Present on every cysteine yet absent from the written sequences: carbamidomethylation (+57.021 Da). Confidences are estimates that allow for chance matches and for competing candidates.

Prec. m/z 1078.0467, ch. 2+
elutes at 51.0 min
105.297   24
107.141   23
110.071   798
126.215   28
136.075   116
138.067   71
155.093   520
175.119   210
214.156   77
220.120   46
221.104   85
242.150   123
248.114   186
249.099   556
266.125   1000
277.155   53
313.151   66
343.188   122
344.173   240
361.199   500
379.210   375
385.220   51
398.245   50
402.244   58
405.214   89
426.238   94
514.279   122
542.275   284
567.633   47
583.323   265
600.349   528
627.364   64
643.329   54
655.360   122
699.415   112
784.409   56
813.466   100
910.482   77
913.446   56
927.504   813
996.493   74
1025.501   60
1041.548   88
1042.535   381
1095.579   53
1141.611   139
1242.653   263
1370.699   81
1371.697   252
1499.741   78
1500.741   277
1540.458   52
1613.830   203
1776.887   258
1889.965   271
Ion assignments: y1 +R at 175.119 | y3 +NL at 402.244 | y5 +PT at 600.349 | y6 +V at 699.415 | y7 +N at 813.466 | y8 +N at 927.504 | y9 +N(+0.98) at 1042.535 | y10 +V at 1141.611 | y11 +T at 1242.653 | y12 +E at 1371.697 | y13 +E at 1500.741 | y14 +I at 1613.830 | y15 +Y at 1776.887 | y16 +L at 1889.965 | b2 +HQ at 266.125 | b3 +L at 379.210 | b4 +Y at 542.275 | b5 +I at 655.360 | b6 +E at 784.409 | b7 +E at 913.446 | y3-NH3 at 385.220 | y5-NH3 at 583.323 | y8-NH3 at 910.482 | y9-NH3 at 1025.501 | b2-H2O at 248.114 | b2-NH3 at 249.099 | b3-H2O at 361.199 | b8-H2O at 996.493 | a4 at 514.279 | a5 at 627.364 | internal-QL-CO at 214.156 | internal-QL at 242.150 | internal-LY at 277.155 | internal-PTN at 313.151 | internal-QLY at 405.214 | internal-PTNL at 426.238 | immonium H at 110.071 | immonium Y at 136.075
Interpretation: HQLYIEETVN(+0.98)NNVPTNLR, secure, 98%
Share of listed intensity explained: 85% | Bond coverage: 14 of 17 | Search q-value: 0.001 | Source protein: Fibrinogen beta chain (FGB, A0A6J2DE39) | Stretches of unproven order: H1-Q2, P14-T15, N16-L17

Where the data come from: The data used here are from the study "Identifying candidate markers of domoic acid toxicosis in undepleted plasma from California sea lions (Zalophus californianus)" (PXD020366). The sample was sourced from Zalophus californianus. The sample: material: plasma, undepleted. Proteolysis: trypsin. Data were collected on Orbitrap Fusion Lumos.